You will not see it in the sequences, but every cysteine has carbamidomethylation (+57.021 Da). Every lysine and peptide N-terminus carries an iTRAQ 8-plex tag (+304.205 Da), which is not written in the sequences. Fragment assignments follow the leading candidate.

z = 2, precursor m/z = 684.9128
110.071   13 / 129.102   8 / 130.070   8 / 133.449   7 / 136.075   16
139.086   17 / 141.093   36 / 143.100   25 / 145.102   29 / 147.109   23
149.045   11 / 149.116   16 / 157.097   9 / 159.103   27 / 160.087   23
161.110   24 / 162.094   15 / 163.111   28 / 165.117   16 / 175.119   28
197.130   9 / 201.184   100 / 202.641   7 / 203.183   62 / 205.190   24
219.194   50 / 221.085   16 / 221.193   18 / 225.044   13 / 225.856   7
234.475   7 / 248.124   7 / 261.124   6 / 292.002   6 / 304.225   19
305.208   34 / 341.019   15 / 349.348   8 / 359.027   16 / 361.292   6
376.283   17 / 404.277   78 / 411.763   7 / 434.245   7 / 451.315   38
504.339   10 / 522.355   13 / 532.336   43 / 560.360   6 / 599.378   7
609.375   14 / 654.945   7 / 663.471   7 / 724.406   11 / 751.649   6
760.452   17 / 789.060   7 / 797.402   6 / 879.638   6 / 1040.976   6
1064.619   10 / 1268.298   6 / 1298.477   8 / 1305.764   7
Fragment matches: 451.315: y1 +K | 522.355: y2 +A | 609.375: y3 +S | 724.406: y4 +D | 404.277: b1 +V | 532.336: b2 +Q | 760.452: b4 +LD | 376.283: a1 | 504.339: a2 | 305.208: whole tag
Best match: VQLDSAK - 0.99
Molecular formula: C46[13C]14H105N15[15N]2O18 | Calculated mass: 1367.8234 Da | Precursor error: -9.0 ppm | Share of listed intensity explained: 24% | Bond coverage: 6 of 6 | Measured neutral mass: 1367.811 Da | Residues the ladder does not order: none

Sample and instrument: Sample from Phaeodactylum tricornutum. The sample: material: cells; fraction: fraction 2. The instrument was LTQ Orbitrap Velos.